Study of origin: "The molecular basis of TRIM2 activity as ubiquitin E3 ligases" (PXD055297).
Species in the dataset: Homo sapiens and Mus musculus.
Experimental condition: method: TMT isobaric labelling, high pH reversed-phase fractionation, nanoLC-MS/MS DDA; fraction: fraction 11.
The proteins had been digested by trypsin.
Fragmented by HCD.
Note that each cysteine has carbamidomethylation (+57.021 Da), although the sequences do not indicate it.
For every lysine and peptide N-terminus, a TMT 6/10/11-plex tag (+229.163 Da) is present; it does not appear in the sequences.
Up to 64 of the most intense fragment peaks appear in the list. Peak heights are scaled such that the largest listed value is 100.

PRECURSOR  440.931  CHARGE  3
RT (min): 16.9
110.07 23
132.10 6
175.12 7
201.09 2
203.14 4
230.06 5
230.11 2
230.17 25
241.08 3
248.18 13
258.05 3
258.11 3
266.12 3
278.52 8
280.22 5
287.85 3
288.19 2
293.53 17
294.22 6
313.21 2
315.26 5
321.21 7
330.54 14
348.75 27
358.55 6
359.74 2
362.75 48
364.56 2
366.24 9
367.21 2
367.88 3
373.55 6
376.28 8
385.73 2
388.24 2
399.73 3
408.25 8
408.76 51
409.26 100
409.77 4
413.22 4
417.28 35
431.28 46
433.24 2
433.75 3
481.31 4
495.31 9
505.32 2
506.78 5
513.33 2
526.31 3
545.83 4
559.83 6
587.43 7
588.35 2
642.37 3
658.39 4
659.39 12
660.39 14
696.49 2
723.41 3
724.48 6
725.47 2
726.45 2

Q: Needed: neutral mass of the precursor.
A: Applying (m/z − 1.00728) × 3 yields 1319.771 Da.

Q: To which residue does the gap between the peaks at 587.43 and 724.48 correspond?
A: The interval measures 137.05 and matches histidine (H), residue mass 137.06.

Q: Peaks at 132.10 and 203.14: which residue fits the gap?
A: Observed 71.04, residue mass 71.04, matched to alanine (A).

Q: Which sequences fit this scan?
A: KHHQEAL
Match probability: 95%
Other possibilities: n/a

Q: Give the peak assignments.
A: 132.10: y1 +L, 203.14: y2 +A, 587.43: b1 +K, 294.22: b1(2+), 724.48: b2 +H, 362.75: b2(2+), 431.28: b3(2+) +H, 495.31: b4(2+) +Q, 559.83: b5(2+) +E, 696.49: a2, 110.07: immonium H, 230.17: tag ion